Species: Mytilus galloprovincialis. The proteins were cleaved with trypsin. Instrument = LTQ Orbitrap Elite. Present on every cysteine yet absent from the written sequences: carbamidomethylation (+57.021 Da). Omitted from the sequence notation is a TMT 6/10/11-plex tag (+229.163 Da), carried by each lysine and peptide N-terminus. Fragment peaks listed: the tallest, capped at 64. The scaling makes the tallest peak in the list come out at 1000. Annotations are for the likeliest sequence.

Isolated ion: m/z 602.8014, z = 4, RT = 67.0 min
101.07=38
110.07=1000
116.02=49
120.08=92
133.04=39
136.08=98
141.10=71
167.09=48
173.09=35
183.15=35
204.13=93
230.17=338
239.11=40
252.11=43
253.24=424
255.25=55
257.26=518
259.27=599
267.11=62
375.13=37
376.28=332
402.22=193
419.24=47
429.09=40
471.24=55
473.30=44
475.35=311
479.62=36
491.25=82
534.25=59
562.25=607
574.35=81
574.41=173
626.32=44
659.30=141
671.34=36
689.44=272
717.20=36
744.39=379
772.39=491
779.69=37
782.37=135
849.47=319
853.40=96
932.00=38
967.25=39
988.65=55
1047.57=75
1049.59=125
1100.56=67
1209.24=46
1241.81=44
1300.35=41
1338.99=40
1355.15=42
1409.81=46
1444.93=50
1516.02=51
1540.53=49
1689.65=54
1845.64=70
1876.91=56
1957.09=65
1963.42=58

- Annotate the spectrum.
  376.28 y1; 475.35 y2; 574.41 y3; 689.44 y4; 849.47 y5; 1100.56 y8; 402.22 b2; 562.25 b3; 659.30 b4; 772.39 b5; 534.25 a3; 744.39 a5; 239.11 internal-HE-CO; 252.11 internal-GGH; 267.11 internal-HE; 375.13 internal-CDV; 101.07 immonium Q; 110.07 immonium H; 133.04 immonium C(cam); 230.17 intact tag

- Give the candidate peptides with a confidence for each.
  GDCPIHEAAQGGHCDVVK
Chance of being right: 99%

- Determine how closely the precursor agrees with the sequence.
  Calc. m/z 602.8017, error -0.6 ppm.